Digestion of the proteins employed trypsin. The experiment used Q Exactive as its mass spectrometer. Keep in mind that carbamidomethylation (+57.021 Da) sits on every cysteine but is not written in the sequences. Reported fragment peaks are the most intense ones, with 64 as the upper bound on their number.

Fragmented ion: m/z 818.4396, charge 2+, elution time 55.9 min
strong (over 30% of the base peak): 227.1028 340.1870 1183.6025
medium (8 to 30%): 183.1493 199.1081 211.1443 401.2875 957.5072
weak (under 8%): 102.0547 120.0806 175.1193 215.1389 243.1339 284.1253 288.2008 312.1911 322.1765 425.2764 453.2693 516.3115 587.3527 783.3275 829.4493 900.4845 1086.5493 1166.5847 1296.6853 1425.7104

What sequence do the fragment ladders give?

The 2+ precursor at m/z 818.4396 corresponds to a neutral mass of 1634.865 Da.

The y series is read from the C-terminus and starts from water plus a proton (19.018):
y1 175.1193: +156.1015 = R
y2 288.2008: +113.0815 = L/I
y3 401.2875: +113.0867 = L/I
y4 516.3115: +115.0240 = D
y5 587.3527: +71.0412 = A
y7 829.4493: +242.0966 = a gap, perhaps N + Q
y8 900.4845: +71.0352 = A
y9 957.5072: +57.0227 = G
y10 1086.5493: +129.0421 = E
y11 1183.6025: +97.0532 = P
y12 1296.6853: +113.0828 = L/I
y13 1425.7104: +129.0251 = E
From the final y ion to the whole peptide (MH+): 210.16 = a gap that this step does not resolve

b ions, from the N-terminus, starting at a proton (1.007):
b2 211.1443: +210.1370 = a gap, perhaps L/I + P
b3 340.1870: +129.0427 = E
b4 453.2693: +113.0823 = L/I

That gives <gap 210.1370>ELPEGA<gap 242.0966>ADLLR; these steps do not settle the rest. L stands for leucine or isoleucine, which have the same mass.

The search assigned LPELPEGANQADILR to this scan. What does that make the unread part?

210.1370 = LP (calculated 210.137)
242.0966 = NQ (calculated 242.102)
Whole peptide: calculated 1634.863 Da, measured 1634.865.

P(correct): 0.99
Marked peaks:
imm. E 102.0547
y1 175.1193
a2 183.1493
int(PE-28) 199.1081
b2 211.1443
int(EL-28) 215.1389
int(PE) 227.1028
int(EL) 243.1339
int(PEG) 284.1253
y2 288.2008
a3 312.1911
b3-18 322.1765
b3 340.1870
y3 401.2875
a4 425.2764
b4 453.2693
y4 516.3115
y5 587.3527
y7 829.4493
y8 900.4845
y9 957.5072
y10 1086.5493
y11-17 1166.5847
y11 1183.6025
y12 1296.6853
y13 1425.7104